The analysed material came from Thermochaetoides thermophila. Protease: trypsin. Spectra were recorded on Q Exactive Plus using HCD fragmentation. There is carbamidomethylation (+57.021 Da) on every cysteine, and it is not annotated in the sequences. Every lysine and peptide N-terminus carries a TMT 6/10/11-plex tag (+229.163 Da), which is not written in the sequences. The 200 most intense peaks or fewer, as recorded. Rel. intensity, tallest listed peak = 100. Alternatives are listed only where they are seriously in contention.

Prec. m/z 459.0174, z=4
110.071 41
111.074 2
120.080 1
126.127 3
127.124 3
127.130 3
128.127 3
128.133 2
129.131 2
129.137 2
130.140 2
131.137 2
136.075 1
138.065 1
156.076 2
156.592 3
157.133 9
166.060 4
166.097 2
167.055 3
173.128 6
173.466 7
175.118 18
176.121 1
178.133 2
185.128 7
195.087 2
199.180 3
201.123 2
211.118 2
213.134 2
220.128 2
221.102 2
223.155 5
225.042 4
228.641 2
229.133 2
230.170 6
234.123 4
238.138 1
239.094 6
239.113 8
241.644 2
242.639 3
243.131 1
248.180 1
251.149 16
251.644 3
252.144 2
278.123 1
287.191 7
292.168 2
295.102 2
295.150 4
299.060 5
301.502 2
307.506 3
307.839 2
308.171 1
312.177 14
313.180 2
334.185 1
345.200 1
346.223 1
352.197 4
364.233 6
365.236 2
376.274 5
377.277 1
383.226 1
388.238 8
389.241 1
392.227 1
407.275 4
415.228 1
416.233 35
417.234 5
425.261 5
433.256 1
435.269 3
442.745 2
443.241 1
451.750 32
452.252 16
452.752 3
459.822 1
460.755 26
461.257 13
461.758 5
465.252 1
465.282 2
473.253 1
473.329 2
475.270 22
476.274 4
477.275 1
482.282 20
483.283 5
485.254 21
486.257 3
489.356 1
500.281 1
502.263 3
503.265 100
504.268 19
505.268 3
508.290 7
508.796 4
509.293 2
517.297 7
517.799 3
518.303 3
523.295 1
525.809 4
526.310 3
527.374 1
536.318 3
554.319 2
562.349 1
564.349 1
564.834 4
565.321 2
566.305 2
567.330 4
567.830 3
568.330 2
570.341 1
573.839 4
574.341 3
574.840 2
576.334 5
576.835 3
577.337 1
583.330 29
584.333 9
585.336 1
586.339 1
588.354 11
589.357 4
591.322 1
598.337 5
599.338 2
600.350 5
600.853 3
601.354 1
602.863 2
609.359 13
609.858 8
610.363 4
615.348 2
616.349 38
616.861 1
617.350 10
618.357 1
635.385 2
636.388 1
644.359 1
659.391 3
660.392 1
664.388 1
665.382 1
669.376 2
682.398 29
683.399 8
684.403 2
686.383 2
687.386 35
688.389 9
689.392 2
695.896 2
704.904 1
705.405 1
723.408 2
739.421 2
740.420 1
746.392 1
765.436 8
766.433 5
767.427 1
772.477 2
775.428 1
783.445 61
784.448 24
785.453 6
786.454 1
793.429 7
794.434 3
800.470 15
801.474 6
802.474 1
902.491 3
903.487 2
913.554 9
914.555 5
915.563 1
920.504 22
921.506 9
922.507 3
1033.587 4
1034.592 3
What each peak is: 110.071 is immonium H | 111.074 is immonium H 13C | 126.127 is tag reporter | 127.124 is tag reporter | 127.130 is tag reporter | 128.127 is tag reporter | 128.133 is tag reporter | 129.131 is tag reporter | 129.137 is tag reporter | 130.140 is tag reporter | 131.137 is tag reporter | 156.592 is y2^2+ | 157.133 is int. LA-CO | 173.128 is int. SL-CO | 175.118 is y1 | 176.121 is y1 13C | 185.128 is int. LA | 201.123 is int. SL | 211.118 is int. HT-CO | 213.134 is y3^2+ | 221.102 is int. HT-H2O | 223.155 is int. LH-CO | 230.170 is whole tag | 239.113 is int. HT | 241.644 is y4^2+ | 251.149 is int. LH | 287.191 is b1 | 292.168 is y5^2+ | 295.150 is y2-NH3 | 307.506 is y8^3+ | 307.839 is y8^3+ 13C | 308.171 is int. GLH | 312.177 is y2 | 313.180 is y2 13C | 334.185 is int. LHT-H2O | 345.200 is y9^3+ | 352.197 is int. LHT | 364.233 is int. LLH | 365.236 is int. LLH 13C | 388.238 is a2 | 389.241 is a2 13C | 392.227 is y7^2+ | 416.233 is b2 | 417.234 is b2 13C | 425.261 is y3 | 435.269 is int. ALLH | 451.750 is y8-H2O^2+ | 452.252 is y8-H2O^2+ 13C | 452.752 is y8-H2O^2+ 13C2 | 460.755 is y8^2+ | 461.257 is y8^2+ 13C | 461.758 is y8^2+ 13C2 | 465.252 is y4-NH3 | 465.282 is int. LLHT | 475.270 is a3 | 476.274 is a3 13C | 477.275 is a3 13C2 | 482.282 is y4 | 483.283 is y4 13C | 485.254 is b3-H2O | 486.257 is b3-H2O 13C | 503.265 is b3 | 504.268 is b3 13C | 505.268 is b3 13C2 | 508.290 is y9-H2O^2+ | 508.796 is y9-H2O^2+ 13C | 509.293 is y9-H2O^2+ 13C2 | 517.297 is y9^2+ | 517.799 is y9^2+ 13C | 518.303 is y9^2+ 13C2 | 525.809 is b8^2+ | 526.310 is b8^2+ 13C | 564.834 is y10-H2O^2+ | 565.321 is y5-H2O | 566.305 is y5-NH3 | 567.330 is b9-H2O^2+ | 567.830 is b9-H2O^2+ 13C | 568.330 is b9-H2O^2+ 13C2 | 573.839 is y10^2+ | 574.341 is y10^2+ 13C | 574.840 is y10^2+ 13C2 | 576.334 is b9^2+ | 576.835 is b9^2+ 13C | 577.337 is b9^2+ 13C2 | 583.330 is y5 | 584.333 is y5 13C | 585.336 is y5 13C2 | 586.339 is y5 13C3 | 588.354 is a4 | 589.357 is a4 13C | 598.337 is b4-H2O | 599.338 is b4-H2O 13C | 600.350 is y11-H2O^2+ | 600.853 is y11-H2O^2+ 13C | 601.354 is y11-H2O^2+ 13C2 | 609.359 is y11^2+ | 609.858 is y11^2+ 13C | 610.363 is y11^2+ 13C2 | 616.349 is b4 | 616.861 is b10-H2O^2+ | 617.350 is b4 13C | 618.357 is b4 13C2 | 659.391 is a5 | 660.392 is a5 13C | 664.388 is y6-H2O | 669.376 is b5-H2O | 682.398 is y6 | 683.399 is y6 13C | 684.403 is y6 13C2 | 687.386 is b5 | 688.389 is b5 13C | 689.392 is b5 13C2 | 695.896 is b12-H2O^2+ | 704.904 is b12^2+ | 705.405 is b12^2+ 13C | 765.436 is y7-H2O | 766.433 is y7-H2O 13C | 772.477 is a6 | 783.445 is y7 | 784.448 is y7 13C | 785.453 is y7 13C2 | 786.454 is y7 13C3 | 800.470 is b6 | 801.474 is b6 13C | 802.474 is b6 13C2 | 902.491 is y8-H2O | 903.487 is y8-H2O 13C | 913.554 is b7 | 914.555 is b7 13C | 915.563 is b7 13C2 | 920.504 is y8 | 921.506 is y8 13C | 922.507 is y8 13C2 | 1033.587 is y9 | 1034.592 is y9 13C
Interpretation: GESLALLHTVTGLHR (secure)
Monoisotopic mass: 1832.0471 Da
Mass error: -3.6 ppm
Explained intensity: 88%
Cleavages seen: 14 of 14
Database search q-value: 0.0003
Source protein: Peptidyl-prolyl cis-trans isomerase-like 1 (CTHT_0059490, G0SES0)
Residues: 199-213
Organism: Chaetomium thermophilum
Measured neutral mass: 1832.040 Da
Order not fixed by the main ion series: none